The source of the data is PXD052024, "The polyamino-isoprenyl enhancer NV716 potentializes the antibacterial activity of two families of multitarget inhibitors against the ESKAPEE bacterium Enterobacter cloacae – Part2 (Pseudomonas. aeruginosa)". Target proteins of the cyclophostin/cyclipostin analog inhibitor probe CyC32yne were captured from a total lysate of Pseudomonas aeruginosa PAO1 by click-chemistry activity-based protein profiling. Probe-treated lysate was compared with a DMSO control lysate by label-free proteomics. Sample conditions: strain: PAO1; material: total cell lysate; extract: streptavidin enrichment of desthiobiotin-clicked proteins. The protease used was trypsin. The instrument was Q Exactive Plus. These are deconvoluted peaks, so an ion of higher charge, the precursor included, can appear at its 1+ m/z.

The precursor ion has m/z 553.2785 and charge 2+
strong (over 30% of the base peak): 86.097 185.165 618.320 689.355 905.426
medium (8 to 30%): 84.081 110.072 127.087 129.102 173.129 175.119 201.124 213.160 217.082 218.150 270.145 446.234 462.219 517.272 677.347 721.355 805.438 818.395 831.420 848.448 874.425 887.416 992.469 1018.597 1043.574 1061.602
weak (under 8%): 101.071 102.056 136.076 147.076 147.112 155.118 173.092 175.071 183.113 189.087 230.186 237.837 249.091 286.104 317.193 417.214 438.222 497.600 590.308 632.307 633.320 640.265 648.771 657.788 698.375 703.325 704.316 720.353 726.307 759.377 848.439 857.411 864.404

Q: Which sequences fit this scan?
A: LSSEATAEAAR
Probability correct: 99%
Runners-up: n/a

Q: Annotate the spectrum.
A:
- 86.10: imm L/I
- 102.06: imm E
- 147.08: int. SS-CO
- 173.09: int. AT
- 173.13: a2
- 175.07: int. SS
- 175.12: y1
- 183.11: b2-H2O
- 189.09: int. SE-CO
- 201.12: b2
- 217.08: int. SE
- 270.15: b3-H2O
- 317.19: y3
- 446.23: y4
- 517.27: y5
- 618.32: y6
- 689.36: y7
- 818.40: y8
- 887.42: y9-H2O
- 905.43: y9
- 992.47: y10

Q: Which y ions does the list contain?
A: y1, y3, y4, y5, y6, y7, y8, y9 and y10.

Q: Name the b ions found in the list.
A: b2.